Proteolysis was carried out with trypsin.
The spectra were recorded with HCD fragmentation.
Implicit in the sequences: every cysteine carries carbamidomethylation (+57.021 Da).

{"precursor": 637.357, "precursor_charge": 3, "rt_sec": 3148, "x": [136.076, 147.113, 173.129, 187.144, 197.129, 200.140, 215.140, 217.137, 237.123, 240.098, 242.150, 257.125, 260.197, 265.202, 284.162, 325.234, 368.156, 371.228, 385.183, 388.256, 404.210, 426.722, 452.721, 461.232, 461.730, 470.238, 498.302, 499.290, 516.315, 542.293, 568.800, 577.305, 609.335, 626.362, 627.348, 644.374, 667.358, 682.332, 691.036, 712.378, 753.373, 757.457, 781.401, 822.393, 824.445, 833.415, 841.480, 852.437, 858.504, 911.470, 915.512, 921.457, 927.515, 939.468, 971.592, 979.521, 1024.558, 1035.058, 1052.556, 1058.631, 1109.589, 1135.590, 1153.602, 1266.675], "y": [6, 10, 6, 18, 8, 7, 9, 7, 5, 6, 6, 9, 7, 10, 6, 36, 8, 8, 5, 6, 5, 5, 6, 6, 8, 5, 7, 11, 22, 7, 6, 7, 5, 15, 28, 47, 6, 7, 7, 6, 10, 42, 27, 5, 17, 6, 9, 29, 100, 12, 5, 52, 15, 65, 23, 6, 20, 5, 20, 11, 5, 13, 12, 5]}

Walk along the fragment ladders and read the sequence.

The precursor ion at m/z 637.357 carries charge 3+, so its neutral mass is 1909.049 Da.

y series, C-terminal end first, starting from the mass of water plus a proton (19.018):
y1 147.113: +128.095 = K
y2 260.197: +113.084 = L/I
y3 388.256: +128.059 = Q
y4 516.315: +128.059 = Q
y5 644.374: +128.059 = Q
y6 757.457: +113.083 = L/I
y7 858.504: +101.047 = T
y8 971.592: +113.088 = L/I
y9 1058.631: +87.039 = S
Delta mass, final y ion to intact peptide (MH+): 851.43 = a gap, not read here

b ions in order from the N-terminus, measured from a proton (1.007):
b(n) 667.358: +666.351 = a gap, not read here
b(n) 781.401: +114.043 = N
b(n) 852.437: +71.036 = A
b(n) 939.468: +87.031 = S
b(n) 1052.556: +113.088 = L/I
b(n) 1153.602: +101.046 = T
b(n) 1266.675: +113.073 = L/I

These steps get as far as [gap 666.351]NASLTLQQQLK, leaving the gaps open. L stands for leucine or isoleucine, which have the same mass.

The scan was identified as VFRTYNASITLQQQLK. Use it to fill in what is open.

The gap of 666.351 is VFRTY, calculated 666.349.
Peptide mass: 1909.042 Da (calculated).

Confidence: 0.99
Fragment annotation: 136.076 = imm(Y), 147.113 = y1, 187.144 = IT-CO internal, 197.129 = IT-H2O internal, 215.140 = IT internal, 242.150 = LQ internal, 257.125 = QQ internal, 260.197 = y2, 371.228 = y3-NH3, 385.183 = QQQ internal, 388.256 = y3, 426.722 = b7++, 461.232 = b8-H2O++, 461.730 = b8-NH3++, 470.238 = b8++, 498.302 = y4-H2O, 499.290 = y4-NH3, 516.315 = y4, 577.305 = b10++, 627.348 = y5-NH3, 644.374 = y5, 667.358 = b5, 757.457 = y6, 781.401 = b6, 824.445 = a7, 841.480 = y7-NH3, 852.437 = b7, 858.504 = y7, 911.470 = a8, 921.457 = b8-H2O, 939.468 = b8, 971.592 = y8, 1024.558 = a9, 1052.556 = b9, 1058.631 = y9, 1135.590 = b10-H2O, 1153.602 = b10, 1266.675 = b11